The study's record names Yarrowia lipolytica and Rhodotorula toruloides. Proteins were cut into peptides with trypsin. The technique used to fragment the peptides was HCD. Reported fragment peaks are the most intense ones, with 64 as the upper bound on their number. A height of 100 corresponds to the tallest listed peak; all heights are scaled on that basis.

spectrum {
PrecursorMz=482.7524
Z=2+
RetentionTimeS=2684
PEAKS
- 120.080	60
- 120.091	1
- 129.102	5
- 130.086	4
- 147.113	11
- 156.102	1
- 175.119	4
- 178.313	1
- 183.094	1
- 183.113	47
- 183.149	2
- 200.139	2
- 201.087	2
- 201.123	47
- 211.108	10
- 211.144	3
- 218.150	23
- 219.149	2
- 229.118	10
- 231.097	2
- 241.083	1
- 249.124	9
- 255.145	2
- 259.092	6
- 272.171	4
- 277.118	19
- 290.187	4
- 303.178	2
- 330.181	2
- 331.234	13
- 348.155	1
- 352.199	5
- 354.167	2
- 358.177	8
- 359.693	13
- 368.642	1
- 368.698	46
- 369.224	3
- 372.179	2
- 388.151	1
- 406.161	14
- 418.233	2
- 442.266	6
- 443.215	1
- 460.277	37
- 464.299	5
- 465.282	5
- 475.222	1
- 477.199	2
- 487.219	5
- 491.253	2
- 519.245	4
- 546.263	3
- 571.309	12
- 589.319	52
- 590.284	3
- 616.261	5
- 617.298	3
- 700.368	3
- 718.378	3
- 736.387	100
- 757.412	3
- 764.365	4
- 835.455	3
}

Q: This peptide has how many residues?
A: It contains 8 residues.

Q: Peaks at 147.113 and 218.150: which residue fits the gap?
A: The spacing of 71.037 matches alanine (A), whose residue mass is 71.037.

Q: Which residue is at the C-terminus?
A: Lysine [K].

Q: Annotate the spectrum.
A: y1 at 147.11, y2 at 218.15, y3 at 331.23, y4 at 460.28, y5 at 589.32, y6 at 736.39, y6++ at 368.70, y7 at 835.46, y7++ at 418.23, b2 at 229.12, y1-H2O at 129.10, y1-NH3 at 130.09, y2-H2O at 200.14, y4-H2O at 442.27, y5-H2O at 571.31, y6-H2O at 718.38, y6-H2O++ at 359.69, b2-H2O at 211.11, b3-H2O at 358.18, b4-H2O at 487.22, b5-H2O at 616.26, a2 at 201.12, internal-EE-CO at 231.10, internal-EE-H2O at 241.08, internal-FE-CO at 249.12, internal-EE at 259.09, internal-FE at 277.12, internal-EEI-H2O at 354.17, internal-EEI at 372.18, internal-FEE-H2O at 388.15, internal-FEE at 406.16, internal-EEIA at 443.22, internal-FEEI at 519.25, immonium F at 120.08

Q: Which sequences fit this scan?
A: EVFEEIAK (near certain)

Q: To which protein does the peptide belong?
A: DnaJ homolog 1, mitochondrial (RHTO0S_02e11342g, A0A061AHV9, Rhodotorula toruloides), residues 543 to 550; the same sequence is also encoded elsewhere (other genes: 3).

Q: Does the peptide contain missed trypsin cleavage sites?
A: No site was missed.